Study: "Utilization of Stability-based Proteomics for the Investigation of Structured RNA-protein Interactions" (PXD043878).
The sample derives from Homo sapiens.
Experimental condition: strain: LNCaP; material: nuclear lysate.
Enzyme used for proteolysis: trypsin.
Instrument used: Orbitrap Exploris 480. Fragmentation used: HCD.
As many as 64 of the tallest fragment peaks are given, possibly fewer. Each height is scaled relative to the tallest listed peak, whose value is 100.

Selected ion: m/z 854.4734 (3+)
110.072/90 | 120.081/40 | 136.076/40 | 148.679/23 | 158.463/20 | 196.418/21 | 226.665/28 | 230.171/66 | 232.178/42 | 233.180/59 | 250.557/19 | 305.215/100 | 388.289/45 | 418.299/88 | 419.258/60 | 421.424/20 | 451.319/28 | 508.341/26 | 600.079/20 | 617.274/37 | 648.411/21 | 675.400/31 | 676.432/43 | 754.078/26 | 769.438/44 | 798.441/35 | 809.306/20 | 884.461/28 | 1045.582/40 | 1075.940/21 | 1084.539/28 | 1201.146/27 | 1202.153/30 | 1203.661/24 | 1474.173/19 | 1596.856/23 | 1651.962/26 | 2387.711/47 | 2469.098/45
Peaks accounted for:
- 451.319: y1
- 769.438: y5
- 884.461: y6
- 1084.539: y8
- 418.299: b1
- 675.400: b3
- 1045.582: b6
- 305.215: tag ion
Proposed sequence: (tmtpro)-LQEQLEK(tmtpro)AEDGSSSK(tmtpro)
Probability correct: 99%
Other possibilities: none in contention
Elemental formula: C91[13C]21H188N22[15N]6O38
Precursor mass error: -7.1 ppm
Share of listed intensity explained: 27%
Bond coverage: 7 of 14
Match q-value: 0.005
Species: Homo sapiens
Order not fixed by the main ion series: Q2-E3, Q4-E6, A8-E9, G11-S14